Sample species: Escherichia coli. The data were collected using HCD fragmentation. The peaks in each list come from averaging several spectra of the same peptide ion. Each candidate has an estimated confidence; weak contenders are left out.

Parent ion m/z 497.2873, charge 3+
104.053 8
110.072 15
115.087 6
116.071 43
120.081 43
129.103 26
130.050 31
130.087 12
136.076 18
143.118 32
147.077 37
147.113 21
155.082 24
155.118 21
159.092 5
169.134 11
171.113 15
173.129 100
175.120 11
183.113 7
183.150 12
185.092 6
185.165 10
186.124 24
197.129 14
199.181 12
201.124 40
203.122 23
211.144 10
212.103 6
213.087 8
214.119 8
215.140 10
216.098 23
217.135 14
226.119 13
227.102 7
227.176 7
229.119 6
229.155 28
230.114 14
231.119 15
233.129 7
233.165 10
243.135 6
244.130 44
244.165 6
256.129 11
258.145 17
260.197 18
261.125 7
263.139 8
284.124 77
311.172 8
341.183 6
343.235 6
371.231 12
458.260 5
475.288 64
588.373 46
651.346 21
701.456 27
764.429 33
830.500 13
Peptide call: TVGISTTELISQIK
Chance of being right: 99%
Chemical formula: C65H116N16O23
Calculated monoisotopic mass: 1488.8399 Da
Bonds covered: 10 of 13
Residues the ladder does not order: T1-V2, S11-Q12
Annotated peaks: 129.103 (y1-H2O) | 130.087 (y1-NH3) | 147.113 (y1) | 173.129 (a2) | 183.113 (b2-H2O) | 201.124 (b2) | 258.145 (b3) | 260.197 (y2) | 343.235 (a4) | 371.231 (b4) | 458.260 (b5) | 475.288 (y4) | 588.373 (y5) | 701.456 (y6) | 830.500 (y7)